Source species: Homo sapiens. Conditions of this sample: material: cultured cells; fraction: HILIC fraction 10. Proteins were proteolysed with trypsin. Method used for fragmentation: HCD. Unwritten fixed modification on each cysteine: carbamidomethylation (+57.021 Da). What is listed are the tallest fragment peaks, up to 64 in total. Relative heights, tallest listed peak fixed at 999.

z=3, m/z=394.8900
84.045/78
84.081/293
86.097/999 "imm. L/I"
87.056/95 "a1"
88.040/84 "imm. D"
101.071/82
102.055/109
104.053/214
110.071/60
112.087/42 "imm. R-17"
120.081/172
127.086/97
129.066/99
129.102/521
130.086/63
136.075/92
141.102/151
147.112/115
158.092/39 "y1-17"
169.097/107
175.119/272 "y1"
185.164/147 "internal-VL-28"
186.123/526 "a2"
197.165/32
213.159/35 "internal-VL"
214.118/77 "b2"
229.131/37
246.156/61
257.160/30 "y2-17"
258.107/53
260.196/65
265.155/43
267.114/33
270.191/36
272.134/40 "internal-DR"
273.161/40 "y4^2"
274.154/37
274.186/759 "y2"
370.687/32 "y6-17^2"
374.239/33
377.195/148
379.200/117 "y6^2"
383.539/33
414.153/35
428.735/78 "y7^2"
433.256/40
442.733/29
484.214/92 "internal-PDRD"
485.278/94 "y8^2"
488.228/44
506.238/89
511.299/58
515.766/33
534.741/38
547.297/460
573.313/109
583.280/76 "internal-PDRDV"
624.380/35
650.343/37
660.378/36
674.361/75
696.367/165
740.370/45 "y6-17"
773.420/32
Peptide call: NVLVPDRDVR
Confidence: 99%
Molecular formula: C50H87N17O16
Calculated monoisotopic mass: 1181.6517 Da
Precursor mass error: -3.0 ppm
Explained intensity: 47%
Stretches of unproven order: N1-V2, P5-D6, R7-D8